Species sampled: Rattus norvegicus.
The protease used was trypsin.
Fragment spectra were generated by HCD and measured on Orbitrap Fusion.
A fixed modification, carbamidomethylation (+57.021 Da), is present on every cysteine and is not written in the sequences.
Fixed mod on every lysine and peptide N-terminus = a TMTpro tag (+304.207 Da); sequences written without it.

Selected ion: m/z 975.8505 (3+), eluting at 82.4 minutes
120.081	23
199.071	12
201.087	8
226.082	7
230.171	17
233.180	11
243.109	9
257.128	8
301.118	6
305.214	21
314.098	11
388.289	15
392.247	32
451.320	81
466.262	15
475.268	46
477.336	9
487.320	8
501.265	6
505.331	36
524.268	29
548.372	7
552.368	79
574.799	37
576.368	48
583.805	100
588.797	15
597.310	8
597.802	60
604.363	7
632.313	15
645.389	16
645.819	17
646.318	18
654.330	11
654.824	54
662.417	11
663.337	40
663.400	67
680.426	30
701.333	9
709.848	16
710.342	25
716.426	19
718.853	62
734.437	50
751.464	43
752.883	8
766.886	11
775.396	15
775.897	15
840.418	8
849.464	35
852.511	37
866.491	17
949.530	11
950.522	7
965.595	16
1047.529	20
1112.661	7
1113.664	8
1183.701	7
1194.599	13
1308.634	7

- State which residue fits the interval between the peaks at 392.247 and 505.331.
  gap=113.084; residue=leucine or isoleucine (L/I); residue mass=113.084

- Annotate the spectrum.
  451.320 y(1)
552.368 y(2)
680.426 y(3)
751.464 y(4)
852.511 y(5)
965.595 y(6)
1112.661 y(7)
1183.701 y(8)
392.247 b(1)
505.331 b(2)
576.368 b(3)
663.400 b(4)
734.437 b(5)
849.464 b(6)
662.417 y(3)-H2O
487.320 b(2)-H2O
645.389 b(4)-H2O
716.426 b(5)-H2O
1047.529 b(8)-CH4SO
1194.599 b(9)-CH4SO
1308.634 b(10)-CH4SO
477.336 a(2)
548.372 a(3)
201.087 int(EA)
243.109 int(NQ)
120.081 immonium F
305.214 tag ion
1113.664 y(7) isotope

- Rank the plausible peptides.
  SIASADM(ox)DFNQLEAFLTAQTK (good, 90%)

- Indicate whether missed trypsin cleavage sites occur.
  It has none.

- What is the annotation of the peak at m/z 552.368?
  The ion at m/z 552.368 is y(2), corresponding to the last 2 residues (TK), charge 1+.

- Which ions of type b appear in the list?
  b1, b2, b3, b4, b5 and b6.

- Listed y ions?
  y1, y2, y3, y4, y5, y6, y7 and y8.